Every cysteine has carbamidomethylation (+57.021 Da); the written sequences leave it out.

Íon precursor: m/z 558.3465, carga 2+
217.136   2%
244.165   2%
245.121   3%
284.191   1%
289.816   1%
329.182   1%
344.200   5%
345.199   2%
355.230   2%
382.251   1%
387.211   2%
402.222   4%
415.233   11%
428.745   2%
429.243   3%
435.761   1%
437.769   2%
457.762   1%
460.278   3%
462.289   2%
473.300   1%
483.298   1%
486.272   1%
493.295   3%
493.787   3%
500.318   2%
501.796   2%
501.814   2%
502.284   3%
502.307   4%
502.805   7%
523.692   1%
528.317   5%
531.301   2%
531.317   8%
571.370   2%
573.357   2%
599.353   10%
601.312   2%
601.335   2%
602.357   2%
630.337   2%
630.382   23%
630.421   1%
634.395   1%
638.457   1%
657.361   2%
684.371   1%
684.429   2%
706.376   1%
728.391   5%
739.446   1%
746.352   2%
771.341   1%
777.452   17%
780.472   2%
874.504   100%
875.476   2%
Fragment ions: y4 460.278 | y5 531.317 | y6 630.382 | y7 777.452 | y8 874.504 | y3-H2O 329.182 | y8-H2O^2 428.745 | y8-NH3^2 429.243 | y9-NH3^2 493.295 | b5-H2O^2 284.191 | internal-PFV 344.200 | internal-PFVA 415.233 | internal-PFVAL 528.317 | internal-PFVALA 599.353
Call: LKPFVALAEK
Confidence: 0.99
Alternative assignments: none close
Formula: C54H90N12O13 | Share of listed intensity explained: 68% | Cleavages seen: 5 of 9 | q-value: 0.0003 | Order not fixed by the main ion series: L1-K2, L7-K10

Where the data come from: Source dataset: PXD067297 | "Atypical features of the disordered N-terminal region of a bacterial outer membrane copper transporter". The sample was prepared from Caulobacter vibrioides NA1000. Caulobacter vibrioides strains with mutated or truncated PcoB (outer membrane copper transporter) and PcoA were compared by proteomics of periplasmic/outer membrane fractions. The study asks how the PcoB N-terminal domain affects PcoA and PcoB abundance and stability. Proteins were digested with trypsin. Mass spectrometer used: timsTOF Pro.